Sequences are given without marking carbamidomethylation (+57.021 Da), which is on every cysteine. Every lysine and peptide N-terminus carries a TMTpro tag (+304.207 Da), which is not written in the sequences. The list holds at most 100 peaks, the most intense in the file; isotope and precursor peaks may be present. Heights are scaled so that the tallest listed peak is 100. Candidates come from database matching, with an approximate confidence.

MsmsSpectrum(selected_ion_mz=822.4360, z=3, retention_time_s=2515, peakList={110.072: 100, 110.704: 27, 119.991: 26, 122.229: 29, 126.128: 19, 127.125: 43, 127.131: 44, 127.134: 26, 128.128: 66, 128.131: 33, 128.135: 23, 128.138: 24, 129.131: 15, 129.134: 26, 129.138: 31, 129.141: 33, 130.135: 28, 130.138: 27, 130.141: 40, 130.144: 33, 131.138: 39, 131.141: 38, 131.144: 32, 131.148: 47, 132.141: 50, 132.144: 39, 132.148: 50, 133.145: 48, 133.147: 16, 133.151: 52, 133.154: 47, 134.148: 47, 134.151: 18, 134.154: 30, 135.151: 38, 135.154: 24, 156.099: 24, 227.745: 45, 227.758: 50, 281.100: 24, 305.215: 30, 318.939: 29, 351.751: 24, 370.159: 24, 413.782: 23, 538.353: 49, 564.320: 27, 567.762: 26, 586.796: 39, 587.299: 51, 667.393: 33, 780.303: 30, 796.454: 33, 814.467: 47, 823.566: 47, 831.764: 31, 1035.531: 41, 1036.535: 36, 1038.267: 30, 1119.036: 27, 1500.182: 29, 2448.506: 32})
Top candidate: IGGGDTTEHIQTHFESK (confidence 55%); or LGGGDTTEHIQTHFESK (confidence 35%)
Precursor neutral mass: 2464.286 Da
Fragment annotation, assuming the first: [(110.072, "H immonium"), (128.128, "reporter"), (133.151, "reporter"), (587.299, "b9 2+ isotope"), (132.148, "reporter"), (132.141, "reporter"), (538.353, "y2"), (133.145, "reporter"), (814.467, "y4"), (133.154, "reporter"), (131.148, "reporter"), (134.148, "reporter"), (127.131, "reporter"), (127.125, "reporter"), (1035.531, "b8"), (130.141, "reporter"), (586.796, "b9 2+"), (132.144, "reporter"), (131.138, "reporter"), (131.141, "reporter"), (135.151, "reporter"), (1036.535, "b8 isotope"), (129.141, "reporter"), (128.131, "reporter"), (796.454, "y4-H2O"), (667.393, "y3"), (130.144, "reporter"), (131.144, "reporter"), (129.138, "reporter"), (305.215, "intact tag"), (134.154, "reporter"), (130.135, "reporter"), (130.138, "reporter"), (129.134, "reporter"), (127.134, "reporter"), (128.138, "reporter"), (135.154, "reporter"), (128.135, "reporter"), (126.128, "reporter"), (134.151, "reporter"), (133.147, "reporter"), (129.131, "reporter")]

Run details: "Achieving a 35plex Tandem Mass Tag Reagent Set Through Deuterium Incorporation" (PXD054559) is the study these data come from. The sample was obtained from Homo sapiens. Sample conditions: material: cells. Protease: trypsin. The data were collected using HCD fragmentation.